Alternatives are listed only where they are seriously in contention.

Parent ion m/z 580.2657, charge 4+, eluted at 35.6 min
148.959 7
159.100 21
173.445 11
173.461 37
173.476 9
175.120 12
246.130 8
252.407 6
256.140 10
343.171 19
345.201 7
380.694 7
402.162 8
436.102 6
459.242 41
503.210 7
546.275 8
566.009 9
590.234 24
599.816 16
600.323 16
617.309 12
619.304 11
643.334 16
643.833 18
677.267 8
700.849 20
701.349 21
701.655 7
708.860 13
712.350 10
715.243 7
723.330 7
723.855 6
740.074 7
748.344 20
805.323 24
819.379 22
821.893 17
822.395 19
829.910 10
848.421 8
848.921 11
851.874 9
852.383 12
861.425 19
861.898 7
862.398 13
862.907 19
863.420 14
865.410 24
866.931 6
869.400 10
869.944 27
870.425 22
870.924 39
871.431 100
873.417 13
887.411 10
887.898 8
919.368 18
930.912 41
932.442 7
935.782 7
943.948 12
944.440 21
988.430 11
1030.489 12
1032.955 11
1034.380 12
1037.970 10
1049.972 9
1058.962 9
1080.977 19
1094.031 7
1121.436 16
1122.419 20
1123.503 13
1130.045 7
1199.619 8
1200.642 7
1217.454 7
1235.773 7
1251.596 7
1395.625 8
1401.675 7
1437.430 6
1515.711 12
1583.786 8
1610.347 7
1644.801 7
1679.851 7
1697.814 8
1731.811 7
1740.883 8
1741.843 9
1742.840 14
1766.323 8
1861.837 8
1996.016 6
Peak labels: 175.12 = y1, 159.10 = z1, 246.13 = z2, 345.20 = z3, 459.24 = z4, 546.28 = z5, 617.31 = z6, 599.82 = z11^2, 643.33 = z12^2, 700.85 = z13^2, 821.89 = z16^2, 865.41 = z17^2, 256.14 = c2, 343.17 = c3, 503.21 = c4, 590.23 = c5, 677.27 = c6, 805.32 = c8, 919.37 = c9, 1034.38 = c10, 1121.44 = c11, 723.33 = c14^2, 851.87 = c16^2, 930.91 = c18^2, 1080.98 = c21^2, 600.32 = z11^2+i, 643.83 = z12^2+i, 701.35 = z13^2+i, 822.40 = z16^2+i, 852.38 = c16^2+i
Candidate peptides:
1) HTSC(+57.02)SSAGNDSKPVQEASNVSR (almost certain, 99%)
Mods: carbamidomethylation on C4; Theoretical neutral mass: 2317.0353 Da; Share of listed intensity explained: 37%; Backbone bonds with an ion: 16 of 21; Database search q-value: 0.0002; Precursor neutral mass: 2317.034 Da; Order taken from the database: H1-T2, A7-G8, K12-V14, Q15-E16

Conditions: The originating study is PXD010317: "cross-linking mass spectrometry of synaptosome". The sample was prepared from Mus musculus. Conditions of this sample: run type: fraction series; strain: C57BL/6; material: hippocampus; extract: synaptosome fraction; treatment: DSSO cross-linking; fraction: SCX fraction 19. Digestion was done with trypsin. Instrument and fragmentation method: LTQ Orbitrap Elite, ETD.